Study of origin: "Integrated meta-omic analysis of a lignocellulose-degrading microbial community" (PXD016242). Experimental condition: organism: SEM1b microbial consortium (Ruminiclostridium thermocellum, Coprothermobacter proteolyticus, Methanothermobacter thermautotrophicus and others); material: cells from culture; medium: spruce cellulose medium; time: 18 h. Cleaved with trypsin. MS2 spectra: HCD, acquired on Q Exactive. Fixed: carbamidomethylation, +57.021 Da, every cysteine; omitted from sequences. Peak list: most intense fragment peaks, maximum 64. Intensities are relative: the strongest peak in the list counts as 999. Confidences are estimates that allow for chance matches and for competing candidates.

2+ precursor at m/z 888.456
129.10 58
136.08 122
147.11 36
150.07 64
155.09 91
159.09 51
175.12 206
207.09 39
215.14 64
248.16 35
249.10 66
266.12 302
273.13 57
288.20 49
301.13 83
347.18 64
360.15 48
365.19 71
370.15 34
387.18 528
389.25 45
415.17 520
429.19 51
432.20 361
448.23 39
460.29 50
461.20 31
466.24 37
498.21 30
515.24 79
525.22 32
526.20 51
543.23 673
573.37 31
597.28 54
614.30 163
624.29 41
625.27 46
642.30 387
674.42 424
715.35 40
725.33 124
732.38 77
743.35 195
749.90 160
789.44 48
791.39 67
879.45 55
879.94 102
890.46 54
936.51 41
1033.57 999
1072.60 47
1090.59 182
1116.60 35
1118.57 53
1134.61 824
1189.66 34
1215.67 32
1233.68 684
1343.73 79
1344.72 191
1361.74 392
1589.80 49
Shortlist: {"GGYHQVTPFDTLATLR": "firm, 99%"}
Mods: none
Theoretical neutral mass: 1774.9002 Da
Intensity explained: 84%
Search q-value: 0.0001
Protein match: Glutamine synthetase, glutamate--ammonia ligase (glnA, B5Y9Y6)
Organism: Coprothermobacter proteolyticus
Order not shown by the fragments: G1-Y3
Fragment assignments:
129.10 58 unknown
136.08 122 imm. Y
147.11 36 unknown
150.07 64 unknown
155.09 91 unknown
159.09 51 unknown
175.12 206 y1
207.09 39 unknown
215.14 64 int. TL
248.16 35 unknown
249.10 66 unknown
266.12 302 int. HQ
273.13 57 int. YH-CO
288.20 49 y2
301.13 83 int. YH
347.18 64 unknown
360.15 48 int. PFD
365.19 71 int. HQV
370.15 34 unknown
387.18 528 a4
389.25 45 y3
415.17 520 b4
429.19 51 int. YHQ
432.20 361 unknown
448.23 39 unknown
460.29 50 y4
461.20 31 int. TPFD
466.24 37 int. HQVT
498.21 30 unknown
515.24 79 a5
525.22 32 b5-H2O
526.20 51 b5-NH3
543.23 673 b5
573.37 31 y5
597.28 54 unknown
614.30 163 a6
624.29 41 b6-H2O
625.27 46 b6-NH3
642.30 387 b6
674.42 424 y6
715.35 40 a7
725.33 124 b7-H2O
732.38 77 unknown
743.35 195 b7
749.90 160 y13++
789.44 48 y7
791.39 67 unknown
879.45 55 precursor-H2O++
879.94 102 precursor-NH3++
890.46 54 unknown
936.51 41 y8
1033.57 999 y9
1072.60 47 unknown
1090.59 182 unknown
1116.60 35 y10-H2O
1118.57 53 unknown
1134.61 824 y10
1189.66 34 unknown
1215.67 32 y11-H2O
1233.68 684 y11
1343.73 79 y12-H2O
1344.72 191 y12-NH3
1361.74 392 y12
1589.80 49 unknown